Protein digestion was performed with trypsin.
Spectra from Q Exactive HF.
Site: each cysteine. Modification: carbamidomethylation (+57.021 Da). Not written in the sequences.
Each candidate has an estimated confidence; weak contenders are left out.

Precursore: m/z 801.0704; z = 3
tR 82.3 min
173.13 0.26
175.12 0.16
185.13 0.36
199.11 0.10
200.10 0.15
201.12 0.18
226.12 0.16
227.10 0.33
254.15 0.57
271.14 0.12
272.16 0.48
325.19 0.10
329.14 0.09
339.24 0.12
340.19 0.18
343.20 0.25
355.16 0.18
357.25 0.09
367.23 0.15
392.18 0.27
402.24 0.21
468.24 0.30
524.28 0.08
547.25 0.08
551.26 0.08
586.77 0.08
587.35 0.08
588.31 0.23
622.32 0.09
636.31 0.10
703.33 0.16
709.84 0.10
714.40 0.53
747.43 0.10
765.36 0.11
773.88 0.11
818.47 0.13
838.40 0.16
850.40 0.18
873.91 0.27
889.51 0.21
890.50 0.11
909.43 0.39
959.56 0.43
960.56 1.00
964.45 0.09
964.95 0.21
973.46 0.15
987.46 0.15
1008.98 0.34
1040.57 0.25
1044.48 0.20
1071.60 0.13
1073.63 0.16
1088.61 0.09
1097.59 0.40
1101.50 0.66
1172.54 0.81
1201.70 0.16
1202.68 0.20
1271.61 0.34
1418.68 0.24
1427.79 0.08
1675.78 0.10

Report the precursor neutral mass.
The calculation (m/z − 1.00728) × 3 returns 2400.189 Da.

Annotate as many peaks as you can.
175.12: y(1) +R
402.24: y(3) +NI
588.31: y(5) +AD
703.33: y(6) +D
850.40: y(7) +F
987.46: y(8) +H
1044.48: y(9) +G
1101.50: y(10) +G
551.26: y(10)++
1172.54: y(11) +A
586.77: y(11)++
1271.61: y(12) +V
636.31: y(12)++
1418.68: y(13) +F
709.84: y(13)++
773.88: y(14)++ +Q
1675.78: y(15) +E
838.40: y(15)++
873.91: y(16)++ +A
909.43: y(17)++ +A
973.46: y(18)++ +Q
1008.98: y(19)++ +A
185.13: b(2) +IA
272.16: b(3) +S
765.36: y(14)-NH3++
964.45: y(18)-H2O++
964.95: y(18)-NH3++
254.15: b(3)-H2O
367.23: b(4)-H2O
173.13: int(SI-CO)
200.10: int(AQ)
201.12: int(SI)
271.14: int(AQA)
329.14: int(AEQ)
343.20: int(ASIA)

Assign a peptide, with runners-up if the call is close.
IASIAQAAEQFVAGGHFDADNIR, probability 99%
Looks chimeric with: ATPQEIAAATVTALSR, charge 2, m/z 800.44; its peaks: y(7) 747.43, y(8) 818.47, y(9) 889.51, y(11) 1073.63, y(12) 1202.68, y(14) 1427.79